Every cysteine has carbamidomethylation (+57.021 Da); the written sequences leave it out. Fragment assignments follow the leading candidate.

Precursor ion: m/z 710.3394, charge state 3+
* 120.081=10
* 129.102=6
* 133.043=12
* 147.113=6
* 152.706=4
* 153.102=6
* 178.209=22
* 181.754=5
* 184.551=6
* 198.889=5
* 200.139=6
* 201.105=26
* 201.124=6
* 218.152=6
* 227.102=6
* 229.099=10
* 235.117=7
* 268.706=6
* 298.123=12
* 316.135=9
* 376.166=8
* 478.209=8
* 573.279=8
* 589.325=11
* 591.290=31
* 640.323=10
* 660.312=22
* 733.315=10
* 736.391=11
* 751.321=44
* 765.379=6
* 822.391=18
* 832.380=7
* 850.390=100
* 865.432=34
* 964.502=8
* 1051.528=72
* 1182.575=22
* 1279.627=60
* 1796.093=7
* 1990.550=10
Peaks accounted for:
- 147.113: y1
- 218.152: y2
- 589.325: y5
- 736.391: y6
- 865.432: y7
- 964.502: y8
- 1051.528: y9
- 1182.575: y10
- 1279.627: y11
- 640.323: y11++
- 235.117: b2
- 478.209: b4
- 591.290: b5
- 751.321: b6
- 376.166: b6++
- 850.390: b7
- 129.102: y1-H2O
- 200.139: y2-H2O
- 201.124: y2-NH3
- 573.279: b5-H2O
- 733.315: b6-H2O
- 832.380: b7-H2O
- 822.391: a7
- 201.105: int(PM-CO)
- 229.099: int(PM)
- 298.123: int(PMS-H2O)
- 316.135: int(PMS)
- 120.081: Imm-F
- 133.043: Imm-C(cam)
Sequences that fit:
1) HPNEICVPMSVEFEEIAK (60%)
2) HPNEICVPMSVEFEELAK (35%)
Leucine and isoleucine cannot be told apart here.

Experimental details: Species in the dataset: Spodoptera frugiperda and Trichoplusia ni. The sample: strain: High Five; material: cells; extract: tryptic peptides, high pH reversed-phase prefractionated; method: MaxQuant Andromeda peak list, HCD FTMS. The proteins underwent trypsin digestion. Fragment m/z values are singly charged equivalents where a charge could be assigned, and as recorded otherwise.